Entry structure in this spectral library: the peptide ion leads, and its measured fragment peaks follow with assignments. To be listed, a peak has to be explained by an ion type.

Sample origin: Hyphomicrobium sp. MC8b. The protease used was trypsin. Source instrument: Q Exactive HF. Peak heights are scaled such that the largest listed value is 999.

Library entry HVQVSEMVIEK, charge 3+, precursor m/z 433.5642
102.0553  202 "imm(E)"; 104.0531  266 "imm(M)"; 110.0715  490 "imm(H)"; 129.1022  427 "y1-H2O"; 130.0866  206 "y1-NH3"; 147.1125  322 "y1"; 185.1644  97 "int VI-CO"; 199.0710  77 "int SE-H2O"; 203.1214  190 "int MV-CO"; 209.1398  347 "a2"
213.1594  89 "int VI"; 215.1385  94 "int IE-CO"; 217.0824  128 "int SE"; 231.1160  175 "int MV"; 233.0961  45 "int EM-CO"; 237.1345  463 "b2"; 243.1338  105 "int IE"; 258.1449  347 "y2-H2O"; 261.0914  144 "int EM"; 276.1545  289 "y2"
347.1819  999 "b3-H2O"; 348.1221  43 "int SEM"; 360.1587  43 "int EMV"; 365.1926  350 "b3"; 389.2390  260 "y3"; 464.2632  176 "b4"; 488.3102  139 "y4"; 619.3499  92 "y5"; 680.3352  74 "b6"
Match confidence: 99%

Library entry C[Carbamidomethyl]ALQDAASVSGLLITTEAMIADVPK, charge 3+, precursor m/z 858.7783
185.1284  68 "int AL"; 204.0788  172 "a2"; 226.1540  142 "y2-H2O"; 232.0747  227 "b2"; 244.1649  999 "y2"; 258.1438  162 "int ASV"; 300.1556  145 "int IAD"; 343.2328  154 "y3"; 345.1588  262 "b3"; 371.2289  141 "int SGLL"
431.1932  68 "int MIAD"; 458.2610  75 "y4"; 529.2960  195 "y5"; 588.2425  68 "b5"; 642.3784  135 "y6"; 730.3206  266 "b7"; 773.4092  148 "y7"; 799.3360  199 "b8-H2O"; 844.4485  175 "y8"; 898.4064  220 "b9-H2O"
916.4044  116 "b9"; 973.5031  155 "y9"; 1042.4603  225 "b11-H2O"; 1074.5476  302 "y10"; 1173.5490  160 "b12"; 1175.5902  320 "y11"; 1288.6720  199 "y12"
Match confidence: 99%

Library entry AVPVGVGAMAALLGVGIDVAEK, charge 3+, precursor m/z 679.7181
143.1174  587 "a2"; 147.1128  154 "y1"; 169.1330  224 "int VP-CO"; 171.1120  299 "b2"; 197.1279  214 "int VP"; 214.1187  74 "int GVG"; 254.1493  158 "int PVG"; 258.1439  173 "y2-H2O"; 276.1527  156 "y2"; 286.1396  386 "int GID"
347.1906  588 "y3"; 353.2177  240 "int VPVG"; 385.2069  185 "int VGID"; 446.2601  443 "y4"; 481.2765  250 "int PVGVGA"; 561.2852  302 "y5"; 674.3691  154 "y6"; 731.3917  950 "y7"; 830.4611  213 "y8"; 887.4798  999 "y9"
924.4866  148 "b11"; 1000.5656  254 "y10"
Match confidence: 99%

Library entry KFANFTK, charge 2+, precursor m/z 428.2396
74.0605  74 "imm(T)"; 84.0813  999 "imm(K-NH3)"; 87.0557  85 "imm(N)"; 101.1077  25 "a1"; 120.0810  190 "imm(F)"; 129.1022  442 "y1-H2O"; 130.0867  99 "y1-NH3"; 147.1126  143 "y1"; 248.1602  95 "y2"; 395.2284  44 "y3"
444.2236  24 "b4-NH3"; 580.3085  50 "y5"
Match confidence: 95%